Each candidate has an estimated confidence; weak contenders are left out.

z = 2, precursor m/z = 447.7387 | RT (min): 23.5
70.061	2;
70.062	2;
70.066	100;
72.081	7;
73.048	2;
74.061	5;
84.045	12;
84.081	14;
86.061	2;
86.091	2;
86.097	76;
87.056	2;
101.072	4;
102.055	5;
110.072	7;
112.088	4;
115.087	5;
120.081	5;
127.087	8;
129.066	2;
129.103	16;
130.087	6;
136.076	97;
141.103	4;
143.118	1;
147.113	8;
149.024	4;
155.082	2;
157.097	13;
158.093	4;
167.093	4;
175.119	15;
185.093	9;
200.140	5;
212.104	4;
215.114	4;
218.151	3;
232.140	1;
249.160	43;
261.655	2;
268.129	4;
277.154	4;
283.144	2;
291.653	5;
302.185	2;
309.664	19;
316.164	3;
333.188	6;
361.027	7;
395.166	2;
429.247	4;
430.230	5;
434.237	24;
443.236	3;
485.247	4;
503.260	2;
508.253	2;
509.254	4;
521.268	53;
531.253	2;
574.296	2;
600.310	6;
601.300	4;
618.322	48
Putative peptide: LYPSTTGR [confident, 99%]
Modified residues: none | Elemental formula: C39H63N11O13 | Theoretical neutral mass: 893.4607 Da | Explained intensity: 75% | Backbone bonds with an ion: 6 of 7 | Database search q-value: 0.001 | Termini: one end was not made by the enzyme | Stretches of unproven order: L1-Y2
Ion assignments: 175.119 y1, 232.140 y2, 333.188 y3, 434.237 y4, 521.268 y5, 618.322 y6, 309.664 y6^2, 277.154 b2, 158.093 y1-NH3, 215.114 y2-NH3, 316.164 y3-NH3, 503.260 y5-H2O, 600.310 y6-H2O, 601.300 y6-NH3, 249.160 a2, 157.097 int PS-CO, 185.093 int PS, 70.066 immonium P, 74.061 immonium T, 86.097 immonium L/I, 112.088 immonium R-NH3, 136.076 immonium Y

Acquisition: In terms of species, the sample is from Arabidopsis thaliana. Recorded for this sample: strain: Col-0; genotype: wild type; extract: heat-stable protein fraction. Enzymatic digestion was performed using trypsin. Fragmentation was carried out by HCD, with Q Exactive HF as the instrument.